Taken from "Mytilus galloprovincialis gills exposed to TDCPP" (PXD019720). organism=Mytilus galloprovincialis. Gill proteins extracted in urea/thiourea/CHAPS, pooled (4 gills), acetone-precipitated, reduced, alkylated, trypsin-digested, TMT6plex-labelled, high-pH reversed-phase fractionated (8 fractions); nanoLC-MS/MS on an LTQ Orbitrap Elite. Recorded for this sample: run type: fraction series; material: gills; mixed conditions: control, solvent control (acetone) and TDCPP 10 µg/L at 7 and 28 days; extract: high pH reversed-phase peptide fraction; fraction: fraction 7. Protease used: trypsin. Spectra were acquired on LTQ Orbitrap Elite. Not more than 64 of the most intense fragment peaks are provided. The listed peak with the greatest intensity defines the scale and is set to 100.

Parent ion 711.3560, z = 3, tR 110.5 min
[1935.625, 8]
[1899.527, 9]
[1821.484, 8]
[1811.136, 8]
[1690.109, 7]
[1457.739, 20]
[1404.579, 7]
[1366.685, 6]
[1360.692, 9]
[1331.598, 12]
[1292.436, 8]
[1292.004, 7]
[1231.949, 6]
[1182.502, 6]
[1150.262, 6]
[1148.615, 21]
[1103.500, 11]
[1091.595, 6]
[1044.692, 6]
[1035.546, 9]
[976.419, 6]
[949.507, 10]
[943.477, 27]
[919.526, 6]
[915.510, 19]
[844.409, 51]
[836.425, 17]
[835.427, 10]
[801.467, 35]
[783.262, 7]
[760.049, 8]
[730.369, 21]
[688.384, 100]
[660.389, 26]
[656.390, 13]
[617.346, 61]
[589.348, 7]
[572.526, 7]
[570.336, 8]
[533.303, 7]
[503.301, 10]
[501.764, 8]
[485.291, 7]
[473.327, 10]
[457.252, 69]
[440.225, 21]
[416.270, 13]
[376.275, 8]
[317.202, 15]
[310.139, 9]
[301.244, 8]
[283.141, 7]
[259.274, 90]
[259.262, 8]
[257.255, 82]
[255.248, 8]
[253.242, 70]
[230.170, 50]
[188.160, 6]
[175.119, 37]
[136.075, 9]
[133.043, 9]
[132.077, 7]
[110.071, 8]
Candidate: [+229.1629]-SVSNALNNC[+57.0215]VNC[+57.0215]LPGQR
Estimated confidence: 99%
Other possibilities: none found
PTMs: a TMT 6/10/11-plex tag on the N-terminus, carbamidomethylation on C9 and carbamidomethylation on C12
Theoretical neutral mass: 2131.0465 Da
Precursor mass error: -0.2 ppm
Backbone bonds with an ion: 14 of 16
Protein's organism: Mytilus galloprovincialis
Observed mass: 2131.046 Da
Annotation:
| m/z | ion |
|---|---|
| 175.119 | y1 |
| 457.252 | y4 |
| 570.336 | y5 |
| 730.369 | y6 |
| 844.409 | y7 |
| 943.477 | y8 |
| 1103.500 | y9 |
| 1331.598 | y11 |
| 317.202 | b1 |
| 416.270 | b2 |
| 503.301 | b3 |
| 617.346 | b4 |
| 688.384 | b5 |
| 801.467 | b6 |
| 915.510 | b7 |
| 440.225 | y4-NH3 |
| 485.291 | b3-H2O |
| 589.348 | a4 |
| 660.389 | a5 |
| 283.141 | int PGQ |
| 133.043 | imm C(cam) |
| 230.170 | intact tag |